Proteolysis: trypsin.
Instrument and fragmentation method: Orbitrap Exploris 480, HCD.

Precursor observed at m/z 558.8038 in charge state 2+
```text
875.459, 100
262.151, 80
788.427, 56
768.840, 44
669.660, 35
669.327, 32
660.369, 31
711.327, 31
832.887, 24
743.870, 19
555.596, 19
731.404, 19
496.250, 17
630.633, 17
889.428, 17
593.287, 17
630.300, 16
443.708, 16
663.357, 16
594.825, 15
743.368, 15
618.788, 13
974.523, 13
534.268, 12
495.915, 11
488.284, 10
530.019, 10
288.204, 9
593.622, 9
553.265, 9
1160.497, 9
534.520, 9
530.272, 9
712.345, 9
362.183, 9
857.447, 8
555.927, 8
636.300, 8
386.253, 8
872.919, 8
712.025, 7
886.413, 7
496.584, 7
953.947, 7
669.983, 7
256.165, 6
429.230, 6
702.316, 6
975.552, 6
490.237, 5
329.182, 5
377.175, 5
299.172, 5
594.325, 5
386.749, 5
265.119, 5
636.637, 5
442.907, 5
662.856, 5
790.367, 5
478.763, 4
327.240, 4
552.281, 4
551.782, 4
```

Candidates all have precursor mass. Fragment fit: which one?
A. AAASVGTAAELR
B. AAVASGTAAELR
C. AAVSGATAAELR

Chosen: C (AAVSGATAAELR). Match counts for b and y ions: 4 for A, 5 for B and 8 for C.

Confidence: 99%
What each peak is: 288.204 y2+, 488.284 y4+, 660.369 y6+, 731.404 y7+, 788.427 y8+, 875.459 y9+, 974.523 y10+, 329.182 b4+, 857.447 y9-H2O+, 429.230 y9-H2O++, 478.763 y10-H2O++